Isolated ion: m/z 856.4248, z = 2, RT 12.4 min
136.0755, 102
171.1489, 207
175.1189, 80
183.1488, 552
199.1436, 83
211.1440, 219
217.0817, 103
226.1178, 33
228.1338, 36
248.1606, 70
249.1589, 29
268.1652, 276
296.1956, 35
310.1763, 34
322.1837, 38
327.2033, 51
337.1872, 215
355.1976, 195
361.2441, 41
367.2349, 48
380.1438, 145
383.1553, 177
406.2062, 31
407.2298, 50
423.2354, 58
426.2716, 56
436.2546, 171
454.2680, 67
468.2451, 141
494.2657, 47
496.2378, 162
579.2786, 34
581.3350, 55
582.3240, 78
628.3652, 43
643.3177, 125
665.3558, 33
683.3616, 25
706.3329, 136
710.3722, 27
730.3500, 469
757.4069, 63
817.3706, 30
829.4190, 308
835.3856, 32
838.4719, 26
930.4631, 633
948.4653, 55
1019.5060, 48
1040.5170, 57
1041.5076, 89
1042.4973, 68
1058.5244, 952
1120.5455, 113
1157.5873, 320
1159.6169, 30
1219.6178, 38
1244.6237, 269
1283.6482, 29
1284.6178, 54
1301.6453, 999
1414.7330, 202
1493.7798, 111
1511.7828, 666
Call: SEYLVTALEPDSPYK
Match confidence: almost certain
Modifications: none | Theoretical neutral mass: 1710.8352 Da | Mass error: -0.1 ppm | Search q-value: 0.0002 | Observed mass: 1710.835 Da | Order not fixed by the main ion series: S1-E2, P10-D11, Y14-K15
Peak annotations: Imm-Y = 136.0755, b2 = 217.0817, y2 = 310.1763, b3 = 380.1438, y3 = 407.2298, y4 = 494.2657, y6 = 706.3329, y7-H2O = 817.3706, y7 = 835.3856, y8-H2O = 930.4631, y8 = 948.4653, y9 = 1019.5060, y10 = 1120.5455, y11 = 1219.6178

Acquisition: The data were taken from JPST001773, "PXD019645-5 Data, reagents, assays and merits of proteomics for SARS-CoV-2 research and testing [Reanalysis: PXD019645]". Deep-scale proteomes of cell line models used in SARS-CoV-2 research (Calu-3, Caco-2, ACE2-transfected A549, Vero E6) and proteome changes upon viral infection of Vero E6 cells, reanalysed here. The proteins were cleaved with trypsin. Tandem mass spectra were obtained on Orbitrap Fusion Lumos.